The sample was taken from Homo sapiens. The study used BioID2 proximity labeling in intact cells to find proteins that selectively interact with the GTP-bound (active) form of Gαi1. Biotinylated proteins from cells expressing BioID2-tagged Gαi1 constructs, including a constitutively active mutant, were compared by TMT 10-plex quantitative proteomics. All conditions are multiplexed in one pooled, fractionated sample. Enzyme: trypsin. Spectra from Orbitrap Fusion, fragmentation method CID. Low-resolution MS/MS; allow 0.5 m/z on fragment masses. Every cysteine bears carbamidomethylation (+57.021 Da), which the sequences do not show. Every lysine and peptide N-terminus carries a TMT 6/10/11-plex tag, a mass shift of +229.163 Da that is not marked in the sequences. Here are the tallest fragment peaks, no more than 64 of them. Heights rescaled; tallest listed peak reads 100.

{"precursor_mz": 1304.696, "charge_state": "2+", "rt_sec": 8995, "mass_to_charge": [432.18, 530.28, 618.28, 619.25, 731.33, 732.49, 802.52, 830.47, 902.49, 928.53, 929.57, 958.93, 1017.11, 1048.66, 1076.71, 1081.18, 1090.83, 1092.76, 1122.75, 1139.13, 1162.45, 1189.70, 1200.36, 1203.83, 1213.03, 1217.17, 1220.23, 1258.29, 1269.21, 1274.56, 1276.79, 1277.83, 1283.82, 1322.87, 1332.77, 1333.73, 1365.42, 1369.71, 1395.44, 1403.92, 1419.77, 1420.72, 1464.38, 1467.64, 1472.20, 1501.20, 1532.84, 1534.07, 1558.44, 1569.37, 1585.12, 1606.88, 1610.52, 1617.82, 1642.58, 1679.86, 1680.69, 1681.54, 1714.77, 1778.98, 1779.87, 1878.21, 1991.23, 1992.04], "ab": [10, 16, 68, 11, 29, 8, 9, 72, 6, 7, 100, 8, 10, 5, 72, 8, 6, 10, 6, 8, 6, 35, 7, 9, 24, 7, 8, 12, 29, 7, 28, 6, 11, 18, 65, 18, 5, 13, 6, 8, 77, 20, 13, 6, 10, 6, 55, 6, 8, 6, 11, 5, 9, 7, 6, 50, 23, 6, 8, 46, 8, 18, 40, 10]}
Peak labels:
530.28 y4
1122.75 y9
1332.77 y11
1419.77 y12
1532.84 y13
1679.86 y14
1778.98 y15
1878.21 y16
1991.23 y17
432.18 b2
618.28 b4
731.33 b5
830.47 b6
929.57 b7
1076.71 b8
1189.70 b9
1276.79 b10
902.49 y7-H2O
802.52 a6
1048.66 a8
619.25 b4 M+1
732.49 b5 M+1
1277.83 b10 M+1
1333.73 y11 M+1
1420.72 y12 M+1
1680.69 y14 M+1
1779.87 y15 M+1
1992.04 y17 M+1
Sequences that fit:
1) SDADLVVFLSPLTTFQDQLNR, probability 99%
Modifications: only the fixed ones | Share of listed intensity explained: 73% | Backbone bonds with an ion: 10 of 20 | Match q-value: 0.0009 | From protein: 2'-5'-oligoadenylate synthase 1 (OAS1, P00973) | Protein's organism: Homo sapiens | Precursor neutral mass: 2607.377 Da